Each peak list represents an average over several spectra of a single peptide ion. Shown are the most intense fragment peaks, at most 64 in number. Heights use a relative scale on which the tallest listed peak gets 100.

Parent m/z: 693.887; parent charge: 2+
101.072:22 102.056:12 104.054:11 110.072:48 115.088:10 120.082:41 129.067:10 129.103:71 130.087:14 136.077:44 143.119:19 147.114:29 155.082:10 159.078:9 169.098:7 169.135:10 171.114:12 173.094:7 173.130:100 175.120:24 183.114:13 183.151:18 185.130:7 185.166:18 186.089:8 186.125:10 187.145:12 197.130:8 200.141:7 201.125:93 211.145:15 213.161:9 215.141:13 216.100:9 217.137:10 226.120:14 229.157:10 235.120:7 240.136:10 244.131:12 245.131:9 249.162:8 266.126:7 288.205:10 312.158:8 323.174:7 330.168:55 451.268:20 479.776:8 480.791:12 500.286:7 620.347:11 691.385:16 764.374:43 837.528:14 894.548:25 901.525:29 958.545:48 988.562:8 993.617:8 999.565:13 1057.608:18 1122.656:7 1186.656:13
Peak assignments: 147.114 [y1] | 620.347 [y5] | 691.385 [y6] | 901.525 [y8] | 451.268 [y8(2+)] | 958.545 [y9] | 479.776 [y9(2+)] | 1057.608 [y10] | 1186.656 [y11] | 201.125 [b2] | 330.168 [b3] | 129.103 [y1-H2O] | 130.087 [y1-NH3] | 229.157 [y2-NH3] | 837.528 [y8-CH4SO] | 894.548 [y9-CH4SO] | 993.617 [y10-CH4SO] | 1122.656 [y11-CH4SO] | 183.114 [b2-H2O] | 312.158 [b3-H2O] | 173.130 [a2] | 155.082 [internal GP] | 183.151 [internal PL-CO] | 185.130 [internal LA] | 185.166 [internal LV-CO] | 186.089 [internal AN] | 211.145 [internal PL] | 213.161 [internal LV] | 102.056 [imm. E] | 104.054 [imm. M]
Assignment: TVEVGPLANM(+15.99)LVK, very high
Mods: oxidation on M10; Elemental formula: C61H107N15O19S; Bonds covered: 7 of 12; Residues whose order the peaks leave open: T1-V2, P6-L7, N9-V12

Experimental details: Sampled organism(s): Escherichia coli. Which fragmentation method? HCD.